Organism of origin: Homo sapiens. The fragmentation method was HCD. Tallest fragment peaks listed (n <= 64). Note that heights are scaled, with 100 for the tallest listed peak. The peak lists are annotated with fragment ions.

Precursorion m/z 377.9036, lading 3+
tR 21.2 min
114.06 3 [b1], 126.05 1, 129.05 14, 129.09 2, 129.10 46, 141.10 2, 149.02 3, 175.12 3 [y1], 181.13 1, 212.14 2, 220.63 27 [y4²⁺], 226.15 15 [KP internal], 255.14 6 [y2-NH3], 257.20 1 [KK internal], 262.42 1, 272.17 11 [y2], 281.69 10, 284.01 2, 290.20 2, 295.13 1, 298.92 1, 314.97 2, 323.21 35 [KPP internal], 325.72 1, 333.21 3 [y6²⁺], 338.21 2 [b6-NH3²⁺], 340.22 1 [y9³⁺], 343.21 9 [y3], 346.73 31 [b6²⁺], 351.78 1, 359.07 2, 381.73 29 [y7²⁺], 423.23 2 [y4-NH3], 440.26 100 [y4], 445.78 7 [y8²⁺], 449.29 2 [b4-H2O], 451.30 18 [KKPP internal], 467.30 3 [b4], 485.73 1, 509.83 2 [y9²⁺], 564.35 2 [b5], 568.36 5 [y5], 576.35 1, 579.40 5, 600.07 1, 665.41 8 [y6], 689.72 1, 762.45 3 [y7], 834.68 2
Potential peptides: {"[Acetyl]-AKKPPKPAPR": "99%"}
Chemical formula: C52H90N16O12
Theoretical neutral mass: 1130.6924 Da
Mass error: -3.0 ppm
Explained intensity: 75%
Source protein: Signal-transducing adaptor protein 1 (STAP1, Q9ULZ2)
Species: Homo sapiens
Neutral mass: 1130.689 Da
Order not shown by the fragments: none